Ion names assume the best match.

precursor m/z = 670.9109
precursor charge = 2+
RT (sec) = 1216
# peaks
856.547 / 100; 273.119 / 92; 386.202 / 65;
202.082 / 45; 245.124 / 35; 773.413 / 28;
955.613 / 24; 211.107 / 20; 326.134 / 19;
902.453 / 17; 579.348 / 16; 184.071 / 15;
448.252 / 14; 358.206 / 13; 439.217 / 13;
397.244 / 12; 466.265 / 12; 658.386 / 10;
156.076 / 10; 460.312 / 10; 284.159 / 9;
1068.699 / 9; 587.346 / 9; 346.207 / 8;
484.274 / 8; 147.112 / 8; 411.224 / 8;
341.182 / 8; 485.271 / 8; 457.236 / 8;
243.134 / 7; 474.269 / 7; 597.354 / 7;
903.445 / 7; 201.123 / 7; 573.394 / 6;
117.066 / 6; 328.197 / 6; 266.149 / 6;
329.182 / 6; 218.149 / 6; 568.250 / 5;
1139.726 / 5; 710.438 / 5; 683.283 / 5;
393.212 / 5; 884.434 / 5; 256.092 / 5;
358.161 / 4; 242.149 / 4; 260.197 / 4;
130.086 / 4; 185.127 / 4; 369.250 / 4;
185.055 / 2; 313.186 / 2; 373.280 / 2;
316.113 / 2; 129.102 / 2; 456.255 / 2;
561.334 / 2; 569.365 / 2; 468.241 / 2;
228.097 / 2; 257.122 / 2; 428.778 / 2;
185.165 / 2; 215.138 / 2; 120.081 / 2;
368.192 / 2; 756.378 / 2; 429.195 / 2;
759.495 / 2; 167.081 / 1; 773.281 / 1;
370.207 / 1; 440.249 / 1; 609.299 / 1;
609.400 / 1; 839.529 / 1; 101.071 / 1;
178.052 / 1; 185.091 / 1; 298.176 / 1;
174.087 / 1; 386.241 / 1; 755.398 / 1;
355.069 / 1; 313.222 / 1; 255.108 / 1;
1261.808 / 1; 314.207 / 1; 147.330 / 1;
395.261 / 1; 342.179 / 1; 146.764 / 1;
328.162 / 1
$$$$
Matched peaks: 117.07 [a1], 129.10 [y1-18], 130.09 [y1-17], 147.11 [y1], 167.08 [int. PS-18], 174.09 [a2], 184.07 [b2-18], 185.09 [int. PS], 185.13 [int. AL], 201.12 [int. LS], 202.08 [b2], 242.15 [int. GAL], 245.12 [a3], 255.11 [b3-18], 260.20 [y2], 266.15 [int. VPS-18], 273.12 [b3], 284.16 [int. VPS], 314.21 [int. LSI], 358.21 [a4], 368.19 [b4-18], 373.28 [y3], 386.20 [b4], 397.24 [int. LVPS], 428.78 [y8^2], 460.31 [y4], 484.27 [int. PSVLS], 485.27 [b5], 573.39 [y5], 597.35 [int. PSVLSI], 759.50 [y7], 839.53 [y8-17], 856.55 [y8], 955.61 [y9], 1068.70 [y10], 1139.73 [y11]
ID: (cam)-SGALVPSVLSIIK, favoured, 70%

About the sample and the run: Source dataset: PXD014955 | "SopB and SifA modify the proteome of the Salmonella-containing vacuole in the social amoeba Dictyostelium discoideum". Species listed for the study: Dictyostelium discoideum and Salmonella enterica subsp. enterica serovar Typhimurium str. 14028S. Sample conditions: fraction: gel slice 1. Proteolysis: trypsin. Acquired on Q Exactive with HCD.